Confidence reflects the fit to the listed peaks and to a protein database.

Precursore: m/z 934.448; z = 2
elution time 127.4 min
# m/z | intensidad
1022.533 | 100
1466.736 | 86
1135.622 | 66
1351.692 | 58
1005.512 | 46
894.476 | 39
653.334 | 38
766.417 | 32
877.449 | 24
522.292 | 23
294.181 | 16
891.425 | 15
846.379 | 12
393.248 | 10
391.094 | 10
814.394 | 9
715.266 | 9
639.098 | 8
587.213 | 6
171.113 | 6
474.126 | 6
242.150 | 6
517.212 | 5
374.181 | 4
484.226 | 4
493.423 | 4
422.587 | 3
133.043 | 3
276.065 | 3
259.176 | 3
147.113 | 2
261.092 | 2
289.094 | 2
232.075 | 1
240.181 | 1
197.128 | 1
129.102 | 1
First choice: LGAC(+57.02)N(+0.98)DTLQQLMEVFK, probability 99%
Modified residues: carbamidomethylation on C4 and deamidation on N5
Formula: C80H130N20O27S2
Calculated mass: 1866.8856 Da
Matched intensity: 75%
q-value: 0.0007
Protein: Antithrombin-III (SERPINC1, P01008)
Neutral mass: 1866.881 Da
Residues the ladder does not order: L1-G2, C4-N5, D6-T7
Fragment assignments: 147.11 y1 | 294.18 y2 | 393.25 y3 | 522.29 y4 | 653.33 y5 | 766.42 y6 | 894.48 y7 | 1022.53 y8 | 1135.62 y9 | 1351.69 y11 | 171.11 b2 | 242.15 b3 | 517.21 b5 | 129.10 y1-H2O | 877.45 y7-NH3 | 1005.51 y8-NH3 | 715.27 b7-H2O | 232.08 internal-AC(+57.02) | 261.09 internal-ME | 276.07 internal-C(+57.02)N(+0.98) | 289.09 internal-GAC(+57.02) | 391.09 internal-C(+57.02)N(+0.98)D | 133.04 immonium C(cam)

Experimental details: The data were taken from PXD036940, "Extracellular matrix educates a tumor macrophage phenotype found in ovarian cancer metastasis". This sample is of Homo sapiens origin. Enzyme: trypsin. Instrument used: Q Exactive.